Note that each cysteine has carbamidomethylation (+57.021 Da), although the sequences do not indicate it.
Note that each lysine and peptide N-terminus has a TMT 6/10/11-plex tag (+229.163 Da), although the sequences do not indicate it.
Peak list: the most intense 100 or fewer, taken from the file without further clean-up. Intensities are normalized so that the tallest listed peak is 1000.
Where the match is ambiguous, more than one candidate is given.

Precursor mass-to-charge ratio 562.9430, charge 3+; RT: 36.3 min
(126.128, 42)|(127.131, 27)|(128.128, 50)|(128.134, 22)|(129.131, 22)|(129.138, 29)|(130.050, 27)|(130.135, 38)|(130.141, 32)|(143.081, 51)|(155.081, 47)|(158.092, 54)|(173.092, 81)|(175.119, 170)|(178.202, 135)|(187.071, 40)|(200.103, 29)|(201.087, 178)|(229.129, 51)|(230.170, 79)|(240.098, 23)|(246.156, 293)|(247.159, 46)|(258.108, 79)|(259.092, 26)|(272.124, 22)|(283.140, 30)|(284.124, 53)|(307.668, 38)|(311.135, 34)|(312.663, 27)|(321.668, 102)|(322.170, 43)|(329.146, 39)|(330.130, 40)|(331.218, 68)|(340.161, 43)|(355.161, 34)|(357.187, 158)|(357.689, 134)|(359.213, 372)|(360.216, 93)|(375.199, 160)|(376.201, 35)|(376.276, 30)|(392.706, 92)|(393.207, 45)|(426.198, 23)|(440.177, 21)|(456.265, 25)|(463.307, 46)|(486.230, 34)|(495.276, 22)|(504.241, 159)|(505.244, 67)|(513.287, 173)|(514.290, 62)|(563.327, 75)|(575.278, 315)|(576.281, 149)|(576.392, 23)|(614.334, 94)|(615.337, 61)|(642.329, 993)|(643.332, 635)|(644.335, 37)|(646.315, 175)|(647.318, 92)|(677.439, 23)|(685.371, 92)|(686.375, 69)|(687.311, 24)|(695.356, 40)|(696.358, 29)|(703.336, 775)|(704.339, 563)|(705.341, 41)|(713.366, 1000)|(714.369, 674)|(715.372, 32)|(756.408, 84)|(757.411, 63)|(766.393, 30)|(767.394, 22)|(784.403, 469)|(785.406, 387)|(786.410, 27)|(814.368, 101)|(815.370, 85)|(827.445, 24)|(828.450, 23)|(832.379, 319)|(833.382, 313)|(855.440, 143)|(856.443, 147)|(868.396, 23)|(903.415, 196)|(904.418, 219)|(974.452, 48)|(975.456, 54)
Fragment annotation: 175.119 (y(1) +R), 246.156 (y(2) +A), 375.199 (y(3) +E), 504.241 (y(4) +E), 575.278 (y(5) +A), 646.315 (y(6) +A), 703.336 (y(7) +G), 832.379 (y(8) +E), 903.415 (y(9) +A), 974.452 (y(10) +A), 359.213 (b(1) +E), 456.265 (b(2) +P), 513.287 (b(3) +G), 642.329 (b(4) +E), 713.366 (b(5) +A), 784.403 (b(6) +A), 855.440 (b(7) +A), 158.092 (y(1)-NH3), 229.129 (y(2)-NH3), 357.187 (y(3)-H2O), 486.230 (y(4)-H2O), 814.368 (y(8)-H2O), 495.276 (b(3)-H2O), 695.356 (b(5)-H2O), 766.393 (b(6)-H2O), 331.218 (a(1)), 614.334 (a(4)), 685.371 (a(5)), 756.408 (a(6)), 827.445 (a(7)), 143.081 (AA internal), 155.081 (PG internal), 173.092 (EA-CO internal), 187.071 (GE internal), 200.103 (GAA internal), 201.087 (EA internal), 240.098 (GEA-H2O internal), 258.108 (GEA internal), 259.092 (EE internal), 272.124 (EAA internal), 284.124 (PGE internal), 329.146 (GEAA internal), 330.130 (AEE internal), 355.161 (PGEA internal), 426.198 (PGEAA internal), 230.170 (tag ion), 126.128 (tag reporter), 127.131 (tag reporter), 128.128 (tag reporter), 128.134 (tag reporter), 129.131 (tag reporter), 129.138 (tag reporter), 130.135 (tag reporter), 130.141 (tag reporter), 247.159 (y(2) M+1), 360.216 (b(1) M+1), 376.201 (y(3) M+1), 505.244 (y(4) M+1), 514.290 (b(3) M+1), 576.281 (y(5) M+1), 615.337 (a(4) M+1), 643.332 (b(4) M+1), 644.335 (b(4) M+2), 647.318 (y(6) M+1), 686.375 (a(5) M+1), 696.358 (b(5)-H2O M+1), 704.339 (y(7) M+1), 705.341 (y(7) M+2), 714.369 (b(5) M+1), 715.372 (b(5) M+2), 757.411 (a(6) M+1), 767.394 (b(6)-H2O M+1), 785.406 (b(6) M+1), 786.410 (b(6) M+2), 815.370 (y(8)-H2O M+1), 828.450 (a(7) M+1), 833.382 (y(8) M+1), 856.443 (b(7) M+1), 904.418 (y(9) M+1), 975.456 (y(10) M+1)
Likeliest peptide: EPGEAAAEGAAEEAR (prob. 0.99)
Modified residues: only the fixed ones | Elemental formula: C66[13C]4H112N19[15N]O28 | Theoretical neutral mass: 1685.8059 Da | Precursor error: +0.7 ppm | Cleavages seen: 14 of 14 | Protein's organism: Mus musculus | Residues the ladder does not order: none

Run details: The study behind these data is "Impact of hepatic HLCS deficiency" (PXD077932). The analysed material came from Mus musculus. Conditions of this sample: run type: fraction series; material: liver; genotype: Hlcs floxed; time: 24 h fasted; tmt mix: eGFP-injected control and iCre-injected Hlcs liver knockout; fraction: 9. The digestion used trypsin. Acquisition details: instrument Orbitrap Fusion Lumos, fragmentation HCD.